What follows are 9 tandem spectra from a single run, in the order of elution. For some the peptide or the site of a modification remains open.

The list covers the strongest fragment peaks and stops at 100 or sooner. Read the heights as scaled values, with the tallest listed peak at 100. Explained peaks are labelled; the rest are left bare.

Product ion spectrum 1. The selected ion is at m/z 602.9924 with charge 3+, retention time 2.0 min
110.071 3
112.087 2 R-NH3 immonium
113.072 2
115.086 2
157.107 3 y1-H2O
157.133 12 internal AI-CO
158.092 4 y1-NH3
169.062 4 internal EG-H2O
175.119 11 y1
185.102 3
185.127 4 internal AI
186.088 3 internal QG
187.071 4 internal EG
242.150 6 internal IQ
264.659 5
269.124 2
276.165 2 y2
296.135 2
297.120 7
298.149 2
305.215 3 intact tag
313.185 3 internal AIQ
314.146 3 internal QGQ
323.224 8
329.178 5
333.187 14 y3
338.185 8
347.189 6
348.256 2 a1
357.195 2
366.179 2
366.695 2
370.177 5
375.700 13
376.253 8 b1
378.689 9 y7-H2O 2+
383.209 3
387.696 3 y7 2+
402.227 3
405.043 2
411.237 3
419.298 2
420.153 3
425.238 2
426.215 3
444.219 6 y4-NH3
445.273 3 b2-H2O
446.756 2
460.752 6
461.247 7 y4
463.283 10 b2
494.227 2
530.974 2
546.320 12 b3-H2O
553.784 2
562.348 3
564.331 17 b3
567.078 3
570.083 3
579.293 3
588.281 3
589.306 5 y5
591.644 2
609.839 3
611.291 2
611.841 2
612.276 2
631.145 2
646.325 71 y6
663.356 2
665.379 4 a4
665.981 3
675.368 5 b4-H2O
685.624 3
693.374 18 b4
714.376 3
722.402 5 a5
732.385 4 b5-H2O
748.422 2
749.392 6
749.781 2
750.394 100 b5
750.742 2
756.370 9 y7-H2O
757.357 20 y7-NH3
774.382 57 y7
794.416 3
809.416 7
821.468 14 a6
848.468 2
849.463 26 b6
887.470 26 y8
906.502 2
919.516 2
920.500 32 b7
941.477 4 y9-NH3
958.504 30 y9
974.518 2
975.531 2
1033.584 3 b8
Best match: [TMTpro]-ASTEGVAIQGQQGTR
Assignment confidence: secure
PTMs: a TMTpro tag on the N-terminus

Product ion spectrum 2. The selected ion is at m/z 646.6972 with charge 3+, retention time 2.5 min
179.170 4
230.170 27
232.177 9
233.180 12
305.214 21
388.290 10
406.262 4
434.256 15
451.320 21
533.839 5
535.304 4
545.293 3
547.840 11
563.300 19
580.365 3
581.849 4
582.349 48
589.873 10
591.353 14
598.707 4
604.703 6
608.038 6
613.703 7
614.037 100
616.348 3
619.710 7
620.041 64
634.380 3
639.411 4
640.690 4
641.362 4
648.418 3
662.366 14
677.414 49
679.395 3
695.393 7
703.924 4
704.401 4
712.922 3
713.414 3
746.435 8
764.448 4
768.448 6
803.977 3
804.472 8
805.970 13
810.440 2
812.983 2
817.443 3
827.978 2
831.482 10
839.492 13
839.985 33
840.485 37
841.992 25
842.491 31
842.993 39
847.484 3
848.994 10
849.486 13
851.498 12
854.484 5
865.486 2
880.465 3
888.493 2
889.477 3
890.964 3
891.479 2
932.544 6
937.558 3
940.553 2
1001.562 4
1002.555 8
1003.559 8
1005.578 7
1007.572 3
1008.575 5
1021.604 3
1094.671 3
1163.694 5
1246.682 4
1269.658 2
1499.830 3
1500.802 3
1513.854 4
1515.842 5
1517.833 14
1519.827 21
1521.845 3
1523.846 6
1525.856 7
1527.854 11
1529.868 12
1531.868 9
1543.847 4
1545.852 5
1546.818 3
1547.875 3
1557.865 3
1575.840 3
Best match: unassigned

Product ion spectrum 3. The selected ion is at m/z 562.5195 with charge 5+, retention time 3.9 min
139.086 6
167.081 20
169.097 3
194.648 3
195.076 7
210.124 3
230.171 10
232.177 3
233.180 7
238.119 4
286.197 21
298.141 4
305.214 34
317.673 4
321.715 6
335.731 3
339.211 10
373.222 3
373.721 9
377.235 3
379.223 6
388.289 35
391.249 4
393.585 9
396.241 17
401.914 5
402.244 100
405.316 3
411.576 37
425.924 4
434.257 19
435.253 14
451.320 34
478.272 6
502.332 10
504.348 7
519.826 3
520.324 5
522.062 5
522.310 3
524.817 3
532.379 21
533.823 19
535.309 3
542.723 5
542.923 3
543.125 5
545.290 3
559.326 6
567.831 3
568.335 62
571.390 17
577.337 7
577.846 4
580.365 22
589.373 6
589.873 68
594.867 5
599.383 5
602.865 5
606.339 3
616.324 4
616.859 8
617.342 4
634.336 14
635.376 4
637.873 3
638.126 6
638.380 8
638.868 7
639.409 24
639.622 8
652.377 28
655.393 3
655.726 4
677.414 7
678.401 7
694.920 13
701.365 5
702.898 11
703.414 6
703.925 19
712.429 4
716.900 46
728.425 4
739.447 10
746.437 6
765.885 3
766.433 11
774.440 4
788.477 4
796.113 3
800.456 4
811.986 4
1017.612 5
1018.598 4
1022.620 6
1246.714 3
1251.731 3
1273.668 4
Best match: unidentified

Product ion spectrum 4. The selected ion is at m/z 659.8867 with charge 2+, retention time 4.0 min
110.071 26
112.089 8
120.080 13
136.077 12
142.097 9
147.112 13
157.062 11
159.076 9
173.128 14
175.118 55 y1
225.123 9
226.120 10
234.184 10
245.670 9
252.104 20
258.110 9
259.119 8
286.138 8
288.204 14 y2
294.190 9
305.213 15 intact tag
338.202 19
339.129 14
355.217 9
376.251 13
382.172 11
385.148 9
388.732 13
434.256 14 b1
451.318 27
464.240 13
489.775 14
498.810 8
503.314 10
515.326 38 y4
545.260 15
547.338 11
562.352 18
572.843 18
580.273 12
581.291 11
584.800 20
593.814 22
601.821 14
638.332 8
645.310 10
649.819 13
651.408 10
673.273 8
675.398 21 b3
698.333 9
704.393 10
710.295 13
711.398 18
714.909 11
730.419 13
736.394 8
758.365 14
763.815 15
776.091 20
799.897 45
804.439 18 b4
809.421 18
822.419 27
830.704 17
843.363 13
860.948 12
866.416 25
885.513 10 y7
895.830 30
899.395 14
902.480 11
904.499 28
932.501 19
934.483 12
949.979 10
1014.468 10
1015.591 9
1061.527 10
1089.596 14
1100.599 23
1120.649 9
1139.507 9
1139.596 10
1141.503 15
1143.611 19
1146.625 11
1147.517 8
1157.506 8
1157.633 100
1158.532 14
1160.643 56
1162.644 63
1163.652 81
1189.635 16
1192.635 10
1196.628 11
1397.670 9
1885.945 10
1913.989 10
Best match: [TMTpro]-EQIENLLR
Assignment confidence: uncertain

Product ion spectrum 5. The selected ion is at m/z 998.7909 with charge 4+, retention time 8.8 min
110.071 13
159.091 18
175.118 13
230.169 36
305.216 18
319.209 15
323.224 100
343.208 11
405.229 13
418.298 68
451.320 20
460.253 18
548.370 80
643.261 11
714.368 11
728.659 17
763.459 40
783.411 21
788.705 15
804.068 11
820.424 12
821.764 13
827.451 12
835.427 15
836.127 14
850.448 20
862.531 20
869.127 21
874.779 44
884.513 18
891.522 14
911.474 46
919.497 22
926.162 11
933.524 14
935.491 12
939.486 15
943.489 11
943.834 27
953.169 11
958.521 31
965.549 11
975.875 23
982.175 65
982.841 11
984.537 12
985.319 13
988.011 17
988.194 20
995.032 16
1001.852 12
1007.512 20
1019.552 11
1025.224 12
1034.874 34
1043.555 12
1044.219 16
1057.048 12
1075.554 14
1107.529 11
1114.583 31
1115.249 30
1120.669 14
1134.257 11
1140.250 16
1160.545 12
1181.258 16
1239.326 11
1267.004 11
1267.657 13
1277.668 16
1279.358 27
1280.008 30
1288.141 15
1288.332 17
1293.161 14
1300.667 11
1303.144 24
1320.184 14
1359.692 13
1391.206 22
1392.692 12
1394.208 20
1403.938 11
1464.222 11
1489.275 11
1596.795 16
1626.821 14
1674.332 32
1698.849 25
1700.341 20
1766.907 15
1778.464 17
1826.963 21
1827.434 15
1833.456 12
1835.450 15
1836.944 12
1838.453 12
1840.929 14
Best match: no reliable match

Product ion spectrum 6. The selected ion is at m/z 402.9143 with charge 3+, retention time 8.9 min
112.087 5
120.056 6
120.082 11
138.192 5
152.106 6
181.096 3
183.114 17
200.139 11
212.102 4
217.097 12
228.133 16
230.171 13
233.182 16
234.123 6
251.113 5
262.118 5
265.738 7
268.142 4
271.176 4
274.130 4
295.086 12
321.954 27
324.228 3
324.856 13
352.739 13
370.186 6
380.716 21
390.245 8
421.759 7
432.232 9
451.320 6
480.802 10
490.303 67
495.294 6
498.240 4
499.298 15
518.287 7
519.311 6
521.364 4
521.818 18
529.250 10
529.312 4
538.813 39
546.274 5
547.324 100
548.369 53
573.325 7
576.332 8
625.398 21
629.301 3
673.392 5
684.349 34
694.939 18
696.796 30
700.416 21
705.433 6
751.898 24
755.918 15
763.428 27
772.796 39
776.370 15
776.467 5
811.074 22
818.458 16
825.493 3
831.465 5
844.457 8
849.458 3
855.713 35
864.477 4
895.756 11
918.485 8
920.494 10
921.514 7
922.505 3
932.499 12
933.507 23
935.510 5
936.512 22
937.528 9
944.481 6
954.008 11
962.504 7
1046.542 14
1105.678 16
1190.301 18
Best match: not identified

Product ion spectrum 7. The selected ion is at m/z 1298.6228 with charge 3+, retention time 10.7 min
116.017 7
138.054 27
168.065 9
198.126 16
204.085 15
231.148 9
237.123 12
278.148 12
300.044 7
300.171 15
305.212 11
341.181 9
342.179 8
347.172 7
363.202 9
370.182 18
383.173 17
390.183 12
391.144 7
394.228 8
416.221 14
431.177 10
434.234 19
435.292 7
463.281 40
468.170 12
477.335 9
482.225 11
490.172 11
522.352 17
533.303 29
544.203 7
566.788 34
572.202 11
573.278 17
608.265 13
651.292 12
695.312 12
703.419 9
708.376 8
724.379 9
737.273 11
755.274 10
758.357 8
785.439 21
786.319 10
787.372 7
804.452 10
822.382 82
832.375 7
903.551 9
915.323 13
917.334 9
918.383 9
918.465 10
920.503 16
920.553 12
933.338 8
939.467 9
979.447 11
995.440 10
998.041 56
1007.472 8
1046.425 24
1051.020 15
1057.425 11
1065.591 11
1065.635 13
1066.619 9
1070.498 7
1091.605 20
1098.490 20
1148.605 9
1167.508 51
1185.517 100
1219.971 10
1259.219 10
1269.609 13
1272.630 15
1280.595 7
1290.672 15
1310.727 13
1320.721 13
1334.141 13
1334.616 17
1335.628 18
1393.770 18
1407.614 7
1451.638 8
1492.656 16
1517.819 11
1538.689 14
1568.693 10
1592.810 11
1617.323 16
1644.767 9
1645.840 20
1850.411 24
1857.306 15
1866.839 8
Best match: not identified

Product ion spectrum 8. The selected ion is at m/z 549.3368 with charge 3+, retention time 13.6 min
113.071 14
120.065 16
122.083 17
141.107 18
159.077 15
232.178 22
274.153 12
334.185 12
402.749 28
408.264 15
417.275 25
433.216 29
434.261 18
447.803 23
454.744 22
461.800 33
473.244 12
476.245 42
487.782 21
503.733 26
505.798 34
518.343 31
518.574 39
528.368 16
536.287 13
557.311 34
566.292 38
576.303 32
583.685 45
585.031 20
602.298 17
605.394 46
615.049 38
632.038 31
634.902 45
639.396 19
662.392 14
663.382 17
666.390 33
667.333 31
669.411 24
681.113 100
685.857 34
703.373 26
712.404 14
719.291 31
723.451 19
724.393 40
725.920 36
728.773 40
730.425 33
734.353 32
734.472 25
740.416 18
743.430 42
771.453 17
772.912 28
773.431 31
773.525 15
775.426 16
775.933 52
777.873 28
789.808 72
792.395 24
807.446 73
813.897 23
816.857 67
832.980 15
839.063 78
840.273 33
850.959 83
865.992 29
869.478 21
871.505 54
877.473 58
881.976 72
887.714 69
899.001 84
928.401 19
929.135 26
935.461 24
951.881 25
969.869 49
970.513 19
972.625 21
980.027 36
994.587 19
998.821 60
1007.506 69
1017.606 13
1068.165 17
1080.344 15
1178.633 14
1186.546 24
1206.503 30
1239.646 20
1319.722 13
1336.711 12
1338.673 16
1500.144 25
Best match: unassigned

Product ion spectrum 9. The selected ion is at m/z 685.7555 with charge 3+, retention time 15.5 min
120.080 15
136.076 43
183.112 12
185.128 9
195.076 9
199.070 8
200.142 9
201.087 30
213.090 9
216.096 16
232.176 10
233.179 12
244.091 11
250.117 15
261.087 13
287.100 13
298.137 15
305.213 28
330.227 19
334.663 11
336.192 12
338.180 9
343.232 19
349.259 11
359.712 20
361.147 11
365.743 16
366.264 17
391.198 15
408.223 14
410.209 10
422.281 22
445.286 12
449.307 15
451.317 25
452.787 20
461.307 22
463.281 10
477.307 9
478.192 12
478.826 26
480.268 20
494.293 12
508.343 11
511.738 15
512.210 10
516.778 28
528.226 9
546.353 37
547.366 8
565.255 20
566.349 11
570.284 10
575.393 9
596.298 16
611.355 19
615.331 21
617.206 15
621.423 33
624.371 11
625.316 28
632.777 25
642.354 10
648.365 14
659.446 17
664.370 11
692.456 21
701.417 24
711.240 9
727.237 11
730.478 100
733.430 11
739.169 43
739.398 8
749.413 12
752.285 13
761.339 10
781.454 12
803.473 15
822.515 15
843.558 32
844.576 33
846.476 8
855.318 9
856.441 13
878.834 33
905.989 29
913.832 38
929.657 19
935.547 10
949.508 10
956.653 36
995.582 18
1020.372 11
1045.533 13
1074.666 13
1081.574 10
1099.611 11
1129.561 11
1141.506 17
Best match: unassigned

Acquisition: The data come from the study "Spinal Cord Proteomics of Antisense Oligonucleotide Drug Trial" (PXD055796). Source organism: Homo sapiens. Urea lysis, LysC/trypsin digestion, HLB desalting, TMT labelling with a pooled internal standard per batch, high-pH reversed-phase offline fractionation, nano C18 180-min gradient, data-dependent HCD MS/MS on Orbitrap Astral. The sample: run type: fraction series; material: spinal cord tissue; extract: high-pH reversed-phase peptide fraction; fraction: 55. Protease for the digest: trypsin. For these measurements the instrument was Orbitrap Astral and fragmentation was done by HCD.